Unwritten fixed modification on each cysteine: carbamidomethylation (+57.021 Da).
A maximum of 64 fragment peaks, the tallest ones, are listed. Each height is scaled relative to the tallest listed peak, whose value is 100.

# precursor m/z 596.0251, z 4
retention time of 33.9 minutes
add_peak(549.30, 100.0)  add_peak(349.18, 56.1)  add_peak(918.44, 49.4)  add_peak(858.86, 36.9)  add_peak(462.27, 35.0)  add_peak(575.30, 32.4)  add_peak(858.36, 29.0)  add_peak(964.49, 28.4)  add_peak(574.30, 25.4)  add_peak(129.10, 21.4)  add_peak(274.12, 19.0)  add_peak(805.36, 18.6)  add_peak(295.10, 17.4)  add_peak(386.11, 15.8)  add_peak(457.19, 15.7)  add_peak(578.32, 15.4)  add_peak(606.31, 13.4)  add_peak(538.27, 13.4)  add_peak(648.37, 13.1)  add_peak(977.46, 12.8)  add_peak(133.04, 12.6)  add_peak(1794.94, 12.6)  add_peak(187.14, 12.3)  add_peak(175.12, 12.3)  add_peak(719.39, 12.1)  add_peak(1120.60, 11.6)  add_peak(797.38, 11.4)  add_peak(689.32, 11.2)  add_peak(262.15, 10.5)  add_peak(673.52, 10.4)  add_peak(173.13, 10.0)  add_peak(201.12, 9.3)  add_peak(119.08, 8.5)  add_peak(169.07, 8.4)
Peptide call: EGCGVEVEKKEDEEDVSLSSR
Reliability: 0.90
Modified residues: only the fixed ones
Explained intensity: 47%
Bond coverage: 6 of 20
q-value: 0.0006
Measured neutral mass: 2380.071 Da
Stretches of unproven order: E1-D15
What each peak is:
  549.30 y5
  349.18 y3
  858.86 b15-18(2+) iso1
  462.27 y4
  858.36 b15-18(2+)
  386.11 b4-18
  648.37 y6
  133.04 imm(C(cam))
  175.12 y1
  262.15 y2
  173.13 SL-28 internal
  201.12 SL internal

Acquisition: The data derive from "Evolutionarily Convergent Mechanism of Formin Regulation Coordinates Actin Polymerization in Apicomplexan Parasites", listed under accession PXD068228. The sample is from Toxoplasma gondii ME49. Sample conditions: strain: ME49; extract: in-gel tryptic digest. Proteins were digested with trypsin. The experiment used Orbitrap Eclipse as its mass spectrometer.